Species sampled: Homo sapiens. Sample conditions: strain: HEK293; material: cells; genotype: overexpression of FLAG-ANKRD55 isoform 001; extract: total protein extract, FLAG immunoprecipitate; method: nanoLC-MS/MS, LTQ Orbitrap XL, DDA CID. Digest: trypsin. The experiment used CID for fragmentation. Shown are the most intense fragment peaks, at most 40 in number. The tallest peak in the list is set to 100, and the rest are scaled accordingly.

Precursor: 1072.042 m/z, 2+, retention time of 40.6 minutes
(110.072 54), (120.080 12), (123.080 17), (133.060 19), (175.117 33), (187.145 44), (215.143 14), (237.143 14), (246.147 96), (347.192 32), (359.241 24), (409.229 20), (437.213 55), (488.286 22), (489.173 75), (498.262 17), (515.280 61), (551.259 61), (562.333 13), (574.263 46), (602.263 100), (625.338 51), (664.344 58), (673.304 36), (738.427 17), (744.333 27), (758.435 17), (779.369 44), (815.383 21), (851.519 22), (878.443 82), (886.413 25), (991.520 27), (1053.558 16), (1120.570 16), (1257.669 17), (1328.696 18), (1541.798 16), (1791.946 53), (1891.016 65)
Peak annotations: 110.07 = immonium H, 120.08 = immonium F, 175.12 = y1+, 359.24 = y3+, 488.29 = y4+, 489.17 = b4+, 574.26 = a5+, 602.26 = b5+, 625.34 = y5+, 673.30 = b6+, 738.43 = y6+, 744.33 = b7+, 815.38 = b8+, 851.52 = y7+, 886.41 = b9+, 1053.56 = y9+, 1257.67 = y11+, 1328.70 = y12+, 1541.80 = y15+, 1791.95 = y17+, 1891.02 = y18+
First choice: TC(+47.98)VHIAAAAGFSDIIHELAR, probability 85% or anything else, probability 15%
Modifications: trioxidation on C2
Formula: C92H147N27O30S
Calculated mass: 2142.0528 Da
Share of listed intensity explained: 52%
Bond coverage: 15 of 19
Stretches of unproven order: T1-C2, G10-F11, S12-D13, L18-A19